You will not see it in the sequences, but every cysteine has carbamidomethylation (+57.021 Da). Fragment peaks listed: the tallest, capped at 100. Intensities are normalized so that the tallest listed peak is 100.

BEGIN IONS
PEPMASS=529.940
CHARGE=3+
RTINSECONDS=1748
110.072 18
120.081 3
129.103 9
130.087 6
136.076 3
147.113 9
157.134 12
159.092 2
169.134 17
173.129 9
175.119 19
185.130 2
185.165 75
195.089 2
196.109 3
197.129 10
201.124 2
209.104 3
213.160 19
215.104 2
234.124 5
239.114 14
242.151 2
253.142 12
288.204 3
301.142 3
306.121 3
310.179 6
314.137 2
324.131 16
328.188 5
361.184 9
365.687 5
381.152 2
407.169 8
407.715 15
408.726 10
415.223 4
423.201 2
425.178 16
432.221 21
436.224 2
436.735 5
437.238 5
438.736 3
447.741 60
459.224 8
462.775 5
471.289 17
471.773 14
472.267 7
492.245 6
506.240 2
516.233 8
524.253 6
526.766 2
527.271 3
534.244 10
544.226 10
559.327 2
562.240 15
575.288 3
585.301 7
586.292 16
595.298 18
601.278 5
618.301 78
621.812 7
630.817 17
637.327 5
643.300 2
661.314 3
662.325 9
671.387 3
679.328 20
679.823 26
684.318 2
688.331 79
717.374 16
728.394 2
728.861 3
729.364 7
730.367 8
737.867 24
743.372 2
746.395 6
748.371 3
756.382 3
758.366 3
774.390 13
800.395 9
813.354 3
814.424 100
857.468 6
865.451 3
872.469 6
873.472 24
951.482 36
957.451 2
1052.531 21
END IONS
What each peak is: y(1) +R 175.119 | y(3) +GE 361.184 | y(4) +A 432.221 | y(5) +W 618.301 | y(6) +V 717.374 | y(7) +P 814.424 | y(7)^2 407.715 | y(8) +H 951.482 | y(9) +T 1052.531 | y(9)^2 526.766 | y(10)^2 +H 595.298 | y(11)^2 +A 630.817 | y(12)^2 +D 688.331 | y(12)^3 459.224 | y(13)^2 +V 737.867 | y(13)^3 492.245 | b(2) +LV 213.160 | b(3) +D 328.188 | b(6) +AHT 637.327 | b(7) +H 774.390 | b(8)^2 +P 436.224 | y(5)-17 601.278 | y(5)-17^2 301.142 | y(10)-18^2 586.292 | y(11)-18^2 621.812 | y(12)-18^2 679.328 | y(12)-17^2 679.823 | y(13)-18^2 728.861 | b(3)-18 310.179 | b(7)-18 756.382 | a(2) 185.165 | a(7) 746.395 | int PV-28 169.134 | int PV 197.129 | int AH 209.104 | int VD 215.104 | int HT 239.114 | int DAH 324.131 | int VDAH 423.201 | int DAHT 425.178 | imm(H) 110.072 | imm(W) 159.092 | y(9)^2 iso1 527.271
Assignment: LVDAHTHPVWAGER
Assignment confidence: 0.99
Molecular formula: C71H106N22O20
Monoisotopic mass: 1586.7954 Da
Share of listed intensity explained: 66%
Bond coverage: 12 of 13
From protein: Probable imidazolonepropionase (AMDHD1, Q96NU7)
Position in protein: 83-96
Observed mass: 1586.798 Da

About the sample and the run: Sample organism: Homo sapiens. Fragmented using HCD.